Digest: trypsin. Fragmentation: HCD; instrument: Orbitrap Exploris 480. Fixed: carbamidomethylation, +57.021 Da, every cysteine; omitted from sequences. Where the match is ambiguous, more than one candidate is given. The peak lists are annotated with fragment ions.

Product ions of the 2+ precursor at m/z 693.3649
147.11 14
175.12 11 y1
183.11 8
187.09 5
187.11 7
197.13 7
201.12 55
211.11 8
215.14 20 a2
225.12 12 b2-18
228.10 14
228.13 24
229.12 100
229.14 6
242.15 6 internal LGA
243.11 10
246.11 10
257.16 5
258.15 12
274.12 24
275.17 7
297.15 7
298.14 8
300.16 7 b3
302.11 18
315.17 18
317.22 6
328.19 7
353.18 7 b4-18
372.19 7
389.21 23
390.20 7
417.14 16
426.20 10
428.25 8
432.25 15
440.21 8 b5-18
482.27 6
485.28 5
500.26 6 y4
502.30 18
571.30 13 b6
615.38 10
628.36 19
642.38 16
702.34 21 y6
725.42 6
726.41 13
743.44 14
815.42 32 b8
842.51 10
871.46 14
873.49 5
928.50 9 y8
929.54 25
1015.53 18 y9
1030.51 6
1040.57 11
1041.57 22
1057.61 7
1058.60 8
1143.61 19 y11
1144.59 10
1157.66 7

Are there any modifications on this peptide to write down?
No, there is none to report.

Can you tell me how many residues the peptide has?
Residues: 13.

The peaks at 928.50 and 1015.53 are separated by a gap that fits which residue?
The spacing comes out at 87.03. That corresponds to serine (S), residue mass 87.03.

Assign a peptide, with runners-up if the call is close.
ELGASILMATHSR
Confidence: 99%

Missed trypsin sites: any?
It has none.

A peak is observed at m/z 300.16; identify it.
That's b3 at m/z 300.16, in other words the first 3 residues (ELG), charge 1+.